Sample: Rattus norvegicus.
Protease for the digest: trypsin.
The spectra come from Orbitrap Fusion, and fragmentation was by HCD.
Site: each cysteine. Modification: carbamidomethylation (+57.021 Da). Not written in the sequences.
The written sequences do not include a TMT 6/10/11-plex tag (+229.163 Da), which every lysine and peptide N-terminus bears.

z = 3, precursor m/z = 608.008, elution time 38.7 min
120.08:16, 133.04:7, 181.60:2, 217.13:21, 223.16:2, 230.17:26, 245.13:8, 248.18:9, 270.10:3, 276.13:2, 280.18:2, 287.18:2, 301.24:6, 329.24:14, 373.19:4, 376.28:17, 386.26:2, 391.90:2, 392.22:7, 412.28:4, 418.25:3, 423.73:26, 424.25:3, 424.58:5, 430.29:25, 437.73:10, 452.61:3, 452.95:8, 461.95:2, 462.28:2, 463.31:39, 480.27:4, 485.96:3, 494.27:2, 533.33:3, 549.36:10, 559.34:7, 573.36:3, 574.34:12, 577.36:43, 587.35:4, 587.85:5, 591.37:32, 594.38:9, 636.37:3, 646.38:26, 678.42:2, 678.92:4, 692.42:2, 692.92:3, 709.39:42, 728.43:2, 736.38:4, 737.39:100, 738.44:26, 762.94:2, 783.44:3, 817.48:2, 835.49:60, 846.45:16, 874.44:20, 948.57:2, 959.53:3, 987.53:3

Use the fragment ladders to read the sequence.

For the precursor at m/z 608.008 in charge state 3+, the neutral mass is 1821.002 Da.

We read the y series from the C-terminus, starting from water plus a proton (19.018):
y1 376.28: +357.26 = K(+229.16)
y2 463.31: +87.03 = S
y3 591.37: +128.06 = Q
y4 738.44: +147.07 = F
y5 835.49: +97.05 = P
y6 948.57: +113.08 = L/I
From the end of the y ladder to the whole peptide (MH+): 873.44 = a stretch of undetermined residues

b ions, from the N-terminus, starting at a proton (1.007):
b1 329.24: +328.23 = V with the terminal +229.16
b2 430.29: +101.05 = T
b3 577.36: +147.07 = F
b4 737.39: +160.03 = C(+57.02)
b5 874.44: +137.05 = H
b6 987.53: +113.09 = L/I

The match is the peptide VTFCHLPFQSK. Its calculated mass is 1821.001 Da. These steps cannot tell L from I.

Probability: 99%
Annotated peaks: 120.08 is immonium F | 133.04 is immonium C(cam) | 217.13 is int PF-28 | 223.16 is y2-18^2+ | 230.17 is cleaved tag | 245.13 is int PF | 276.13 is int FQ | 287.18 is y3-18^2+ | 301.24 is a1 | 329.24 is b1 | 373.19 is int PFQ | 376.28 is y1 | 412.28 is b2-18 | 418.25 is y5^2+ | 430.29 is b2 | 437.73 is b5^2+ | 463.31 is y2 | 494.27 is b6^2+ | 549.36 is a3 | 559.34 is b3-18 | 573.36 is y3-18 | 574.34 is y3-17 | 577.36 is b3 | 591.37 is y3 | 709.39 is a4 | 737.39 is b4 | 738.44 is y4 | 817.48 is y5-18 | 835.49 is y5 | 846.45 is a5 | 874.44 is b5 | 948.57 is y6 | 959.53 is a6 | 987.53 is b6